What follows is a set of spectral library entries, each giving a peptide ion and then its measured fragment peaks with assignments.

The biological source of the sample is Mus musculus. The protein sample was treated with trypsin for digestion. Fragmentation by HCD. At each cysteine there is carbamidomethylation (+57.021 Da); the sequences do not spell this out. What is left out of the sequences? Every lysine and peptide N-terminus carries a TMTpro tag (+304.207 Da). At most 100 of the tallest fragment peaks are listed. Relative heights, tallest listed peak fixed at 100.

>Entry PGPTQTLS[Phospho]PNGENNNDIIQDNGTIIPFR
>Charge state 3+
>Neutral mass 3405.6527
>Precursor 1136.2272
[110.072,9]
[120.081,5] [immonium F]
[121.029,6]
[136.076,3]
[138.055,94]
[144.066,19]
[150.055,3]
[158.093,5] [y_1-NH3]
[167.034,5]
[167.082,9]
[168.066,32]
[175.119,32] [y_1]
[179.034,5]
[181.613,5]
[181.619,16]
[183.149,3] [internal IP-CO]
[186.076,30]
[195.077,4]
[197.045,7]
[204.087,61]
[211.145,3] [internal IP]
[212.103,4] [internal PN]
[217.134,7] [internal PF-CO]
[229.094,6] [internal NN]
[230.078,3] [internal ND]
[230.171,11]
[233.181,4]
[242.150,3] [internal IQ]
[244.093,4] [internal EN]
[245.129,6] [internal PF]
[252.171,3]
[255.109,4]
[256.082,3]
[274.093,21]
[281.125,4]
[292.103,6]
[305.161,6] [y_2-NH3]
[305.215,18] [intact tag]
[322.188,3] [y_2]
[323.225,8]
[344.121,4] [internal NND]
[366.140,13]
[370.136,5]
[388.289,4]
[401.230,4] [y_3-H2O]
[402.214,19] [y_3-NH3]
[418.299,3]
[419.241,100] [y_3]
[434.258,5]
[441.137,3]
[451.321,15]
[458.164,5] [internal NNND]
[459.289,25] [b_2]
[481.168,4]
[532.325,29] [y_4]
[569.334,5]
[574.326,3]
[574.826,4]
[629.395,4] [a_4]
[631.411,9]
[639.378,4] [b_4-H2O]
[640.854,5]
[644.373,3]
[645.409,7] [y_5]
[657.390,19] [b_4]
[674.416,5]
[746.457,4] [y_6]
[757.454,6] [a_5]
[767.439,4] [b_5-H2O]
[785.449,31] [b_5]
[803.478,16] [y_7]
[838.298,3]
[842.470,4]
[858.502,5] [a_6]
[868.486,10] [b_6-H2O]
[886.496,28] [b_6]
[907.505,4]
[917.521,19] [y_8]
[918.521,19] [y_8 isotope]
[944.940,4]
[945.938,4]
[981.568,4] [b_7-H2O]
[999.579,8] [b_7]
[1032.548,11] [y_9]
[1033.547,16]
[1068.601,22] [b_8-H3PO4]
[1142.589,3] [y_10-H2O]
[1143.588,8] [y_10-NH3]
[1160.606,17] [y_10]
[1161.608,22] [y_10 isotope]
[1256.671,3] [y_11-NH3]
[1273.691,15] [y_11]
[1274.692,24]
[1279.697,4] [b_10-H3PO4]
[1284.677,3]
[1386.775,3] [y_12]
[1387.775,9]
[1502.803,4]
[1503.809,4]
[1616.848,3]
END
Est. probability: 0.99

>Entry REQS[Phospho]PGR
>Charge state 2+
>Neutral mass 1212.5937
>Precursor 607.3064
[175.120,3] [y_1]
[329.194,11] [y_3]
[394.224,1] [b_4-H3PO4++]
[461.317,1] [b_1]
[480.267,5]
[526.275,1] [y_5-H3PO4]
[528.301,4]
[537.307,23]
[541.291,1]
[544.320,3]
[549.312,4]
[549.804,23]
[558.291,1]
[558.317,100] [precursor-H3PO4++]
[562.365,1] [a_2]
[567.323,23]
[590.360,2] [b_2]
[598.793,1] [precursor-NH3++]
[655.318,2] [y_6-H3PO4]
[718.419,1] [b_3]
[770.414,1]
[787.441,11] [b_4-H3PO4]
[912.470,1]
[913.468,2]
[916.480,1]
[917.484,1]
[918.487,2]
[937.466,1]
[938.464,2]
[942.481,1]
[943.481,2]
[954.491,2]
[955.489,2]
[958.502,1]
[959.518,3]
[960.508,2]
[976.552,4]
[983.486,1]
[985.492,1]
[987.500,1]
[989.507,1]
END
Est. probability: 0.98